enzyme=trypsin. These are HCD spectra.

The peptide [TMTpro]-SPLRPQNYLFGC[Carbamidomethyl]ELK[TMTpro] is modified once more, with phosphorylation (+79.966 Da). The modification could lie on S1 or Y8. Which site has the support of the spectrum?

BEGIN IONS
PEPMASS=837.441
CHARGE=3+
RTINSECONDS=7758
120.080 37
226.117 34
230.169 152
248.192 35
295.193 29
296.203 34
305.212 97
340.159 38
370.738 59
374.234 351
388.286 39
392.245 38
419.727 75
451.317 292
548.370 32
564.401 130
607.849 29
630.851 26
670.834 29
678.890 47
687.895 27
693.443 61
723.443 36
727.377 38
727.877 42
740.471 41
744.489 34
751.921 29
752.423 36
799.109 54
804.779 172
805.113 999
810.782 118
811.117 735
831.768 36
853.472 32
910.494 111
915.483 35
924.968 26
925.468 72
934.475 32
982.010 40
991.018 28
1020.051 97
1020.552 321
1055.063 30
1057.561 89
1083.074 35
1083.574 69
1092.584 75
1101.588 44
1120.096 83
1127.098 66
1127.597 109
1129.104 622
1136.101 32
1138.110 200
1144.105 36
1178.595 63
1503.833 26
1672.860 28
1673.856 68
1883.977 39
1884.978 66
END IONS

S1, not Y8, is consistent with b4 2+ at 419.727, y14 2+ at 1020.051 and y11 at 1672.860. The modification is on S1: [TMTpro]-S[Phospho]PLRPQNYLFGC[Carbamidomethyl]ELK[TMTpro].

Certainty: firm
Peak annotations:
451.317  y1
564.401  y2
693.443  y3
853.472  y4
910.494  y5
1057.561  y6
1672.860  y11
1020.051  y14 2+
419.727  b4 2+
670.834  b8 2+
727.377  b9 2+
740.471  b4-H3PO4
370.738  b4-H3PO4 2+
751.921  b10-H3PO4 2+
924.968  b13-H3PO4 2+
804.779  prec-H3PO4 3+
831.768  prec-NH3 3+
340.159  PQN internal
120.080  immonium F
305.212  whole tag
727.877  b9 2+ 13C
752.423  b10-H3PO4 2+ 13C